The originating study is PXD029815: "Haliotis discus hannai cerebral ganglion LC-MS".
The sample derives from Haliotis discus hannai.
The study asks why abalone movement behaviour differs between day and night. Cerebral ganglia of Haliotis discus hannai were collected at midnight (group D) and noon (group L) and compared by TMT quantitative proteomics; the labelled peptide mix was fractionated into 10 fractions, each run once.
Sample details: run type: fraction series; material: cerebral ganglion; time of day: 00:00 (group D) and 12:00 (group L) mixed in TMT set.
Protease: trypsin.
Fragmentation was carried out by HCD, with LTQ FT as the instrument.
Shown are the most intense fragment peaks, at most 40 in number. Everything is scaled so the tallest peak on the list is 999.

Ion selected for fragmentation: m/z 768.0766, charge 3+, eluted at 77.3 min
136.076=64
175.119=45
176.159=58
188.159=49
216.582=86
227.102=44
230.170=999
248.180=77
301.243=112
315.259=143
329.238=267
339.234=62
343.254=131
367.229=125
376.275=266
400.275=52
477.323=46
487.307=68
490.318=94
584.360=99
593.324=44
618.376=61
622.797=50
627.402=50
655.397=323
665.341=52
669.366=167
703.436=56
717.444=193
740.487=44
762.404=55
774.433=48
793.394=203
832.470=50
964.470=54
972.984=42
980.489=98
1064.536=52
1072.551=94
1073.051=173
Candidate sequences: {"(tmt)-IGSWTYNGNILDVQNK(tmt), carrying a sodium ion in place of a proton (+21.982 Da) at an undetermined site": "90%"}
Annotation: {"Y immonium": 136.076, "cleaved tag": 230.170, "a1": 315.259, "b1": 343.254, "y1": 376.275, "b2": 400.275, "b3": 487.307, "y2": 490.318, "y3": 618.376, "y4": 717.444, "parent-NH3+++": 762.404, "b5": 774.433, "y15++": 980.489}